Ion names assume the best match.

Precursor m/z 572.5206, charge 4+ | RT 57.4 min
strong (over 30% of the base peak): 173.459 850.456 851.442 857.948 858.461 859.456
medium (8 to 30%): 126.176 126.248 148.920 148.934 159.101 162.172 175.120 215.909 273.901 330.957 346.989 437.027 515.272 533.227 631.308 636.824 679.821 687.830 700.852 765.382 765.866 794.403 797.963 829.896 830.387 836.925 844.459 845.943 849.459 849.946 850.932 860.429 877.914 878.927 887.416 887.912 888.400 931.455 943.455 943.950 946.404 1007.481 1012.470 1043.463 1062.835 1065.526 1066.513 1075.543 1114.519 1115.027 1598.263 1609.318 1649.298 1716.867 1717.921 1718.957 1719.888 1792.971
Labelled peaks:
- 159.10: z1
- 175.12: y1
- 515.27: z4
- 533.23: c4
- 631.31: z5+H
- 636.82: c10²⁺
- 700.85: c11²⁺
- 765.38: c12²⁺
- 829.90: c13²⁺
- 887.42: c14²⁺
- 887.91: c14²⁺ isotope
- 888.40: z7
- 931.46: c7
- 1007.48: z16²⁺
Peptide: EQEELERRGQQEEDDLQR 0.90
PTMs: none; Chemical formula: C90H147N31O39; Intensity explained: 17%; Backbone bonds with an ion: 9 of 17; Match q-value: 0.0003; Source protein: Ankyrin repeat domain-containing protein 13D (Ankrd13d, Q6PD24); Protein positions: 579-596; Protein's organism: Mus musculus; Observed mass: 2286.053 Da; Order not fixed by the main ion series: E1-Q2, L5-R7, R8-Q10, D15-Q17

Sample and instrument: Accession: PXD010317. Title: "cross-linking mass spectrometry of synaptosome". Material from Mus musculus was analysed. Conditions of this sample: run type: fraction series; strain: C57BL/6; material: cerebellum; extract: synaptosome fraction; treatment: DSSO cross-linking; fraction: SCX fraction 19. Digested with trypsin. Instrument and fragmentation method: LTQ Orbitrap Elite, ETD.